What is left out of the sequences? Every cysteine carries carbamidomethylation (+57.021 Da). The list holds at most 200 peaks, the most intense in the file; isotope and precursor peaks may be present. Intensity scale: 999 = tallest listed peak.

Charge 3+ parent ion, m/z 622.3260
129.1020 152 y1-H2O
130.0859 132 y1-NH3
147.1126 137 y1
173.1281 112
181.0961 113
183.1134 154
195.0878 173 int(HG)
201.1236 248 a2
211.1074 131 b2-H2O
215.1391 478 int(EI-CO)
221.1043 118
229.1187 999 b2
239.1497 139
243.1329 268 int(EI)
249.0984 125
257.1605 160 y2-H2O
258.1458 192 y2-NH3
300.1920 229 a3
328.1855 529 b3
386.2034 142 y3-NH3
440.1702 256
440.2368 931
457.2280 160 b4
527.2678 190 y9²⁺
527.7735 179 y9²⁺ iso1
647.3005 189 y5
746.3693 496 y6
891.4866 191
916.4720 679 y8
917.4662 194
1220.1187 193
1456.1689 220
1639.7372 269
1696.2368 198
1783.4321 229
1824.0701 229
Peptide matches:
1) [+27.9949]-SLVEIIEHGLVDEQQK: 80%
2) S[+27.9949]LVEIIEHGLVDEQQK: 5%
Too few site-determining ions to place the modification firmly.
Protein match: Splicing factor 3B subunit 1 (SF3B1, O75533)

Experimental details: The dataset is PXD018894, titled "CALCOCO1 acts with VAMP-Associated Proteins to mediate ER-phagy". Derived from Homo sapiens. Conditions of this sample: strain: Flp-In T-REx HEK293; material: cell lysate; genotype: stable expression of EGFP-CALCOCO1; treatment: bait: EGFP-CALCOCO1; extract: GFP immunoprecipitate. The protease used was trypsin. Fragmentation by HCD; spectra measured on Q Exactive.